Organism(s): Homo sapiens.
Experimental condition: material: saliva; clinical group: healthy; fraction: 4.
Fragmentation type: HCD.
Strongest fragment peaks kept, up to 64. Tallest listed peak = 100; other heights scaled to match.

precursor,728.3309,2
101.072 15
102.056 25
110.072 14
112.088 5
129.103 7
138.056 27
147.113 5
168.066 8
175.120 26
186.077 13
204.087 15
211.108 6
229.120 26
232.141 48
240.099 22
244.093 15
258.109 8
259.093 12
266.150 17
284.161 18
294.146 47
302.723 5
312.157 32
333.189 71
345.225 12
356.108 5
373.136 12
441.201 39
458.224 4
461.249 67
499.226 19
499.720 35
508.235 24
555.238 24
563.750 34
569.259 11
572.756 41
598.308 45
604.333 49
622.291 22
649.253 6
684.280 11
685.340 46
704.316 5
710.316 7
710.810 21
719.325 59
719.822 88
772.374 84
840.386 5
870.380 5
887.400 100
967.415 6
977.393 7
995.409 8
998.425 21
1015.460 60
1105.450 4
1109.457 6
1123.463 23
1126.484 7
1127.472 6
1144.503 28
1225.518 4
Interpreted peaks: 101.072 = imm. Q | 102.056 = imm. E | 110.072 = imm. H | 112.088 = imm. R-NH3 | 175.120 = y1 | 211.108 = int(VE-H2O) | 229.120 = int(VE) | 232.141 = y2 | 240.099 = int(EQ-H2O) | 244.093 = int(QD) | 258.109 = int(EQ) | 284.161 = a3 | 294.146 = b3-H2O | 312.157 = b3 | 333.189 = y3 | 373.136 = int(EQD) | 441.201 = b4 | 458.224 = int(TVEQ) | 461.249 = y4 | 499.226 = y9-H2O++ | 499.720 = y9-NH3++ | 508.235 = y9++ | 563.750 = y10-H2O++ | 569.259 = b5 | 572.756 = y10++ | 598.308 = y5 | 622.291 = y11++ | 684.280 = b6 | 685.340 = y6 | 719.325 = precursor-H2O++ | 719.822 = precursor-NH3++ | 772.374 = y7 | 870.380 = y8-NH3 | 887.400 = y8 | 967.415 = a9 | 977.393 = b9-H2O | 995.409 = b9 | 998.425 = y9-NH3 | 1015.460 = y9 | 1105.450 = b10-H2O | 1123.463 = b10 | 1126.484 = y10-H2O | 1127.472 = y10-NH3 | 1144.503 = y10
Peptide: (pyro)-QTVEQDSSHQTGR - 99%
Elemental formula: C57H90N20O25 | Calculated monoisotopic mass: 1454.6386 Da | Precursor mass error: +5.9 ppm | Intensity explained: 84% | Protein's organism: Homo sapiens | Stretches of unproven order: Q1-T2